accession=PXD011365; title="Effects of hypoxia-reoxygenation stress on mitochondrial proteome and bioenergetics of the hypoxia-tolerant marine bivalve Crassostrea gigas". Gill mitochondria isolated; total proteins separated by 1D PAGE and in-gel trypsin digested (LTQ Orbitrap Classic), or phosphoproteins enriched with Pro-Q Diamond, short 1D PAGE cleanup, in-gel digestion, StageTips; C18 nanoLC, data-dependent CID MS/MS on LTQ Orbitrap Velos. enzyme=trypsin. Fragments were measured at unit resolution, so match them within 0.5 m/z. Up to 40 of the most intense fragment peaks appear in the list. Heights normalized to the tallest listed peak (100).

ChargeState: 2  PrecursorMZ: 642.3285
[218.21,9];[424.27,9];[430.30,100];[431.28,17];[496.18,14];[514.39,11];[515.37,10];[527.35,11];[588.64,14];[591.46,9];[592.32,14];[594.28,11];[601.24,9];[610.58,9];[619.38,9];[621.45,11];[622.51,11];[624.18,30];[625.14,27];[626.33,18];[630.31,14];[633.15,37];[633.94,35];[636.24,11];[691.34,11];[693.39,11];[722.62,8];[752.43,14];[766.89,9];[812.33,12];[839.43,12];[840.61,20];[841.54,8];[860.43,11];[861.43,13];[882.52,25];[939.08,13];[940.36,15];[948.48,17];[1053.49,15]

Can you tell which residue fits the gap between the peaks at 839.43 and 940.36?
Spacing 100.93 -> threonine (T), residue mass 101.05.

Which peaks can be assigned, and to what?
424.27 [y3], 752.43 [y6], 839.43 [y7], 940.36 [y8], 1053.49 [y9], 527.35 [y9^2+], 619.38 [b6], 860.43 [b8], 601.24 [b6-H2O], 633.15 [precursor-H2O^2+]

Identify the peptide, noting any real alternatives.
* TELTSSLQNYK	0.99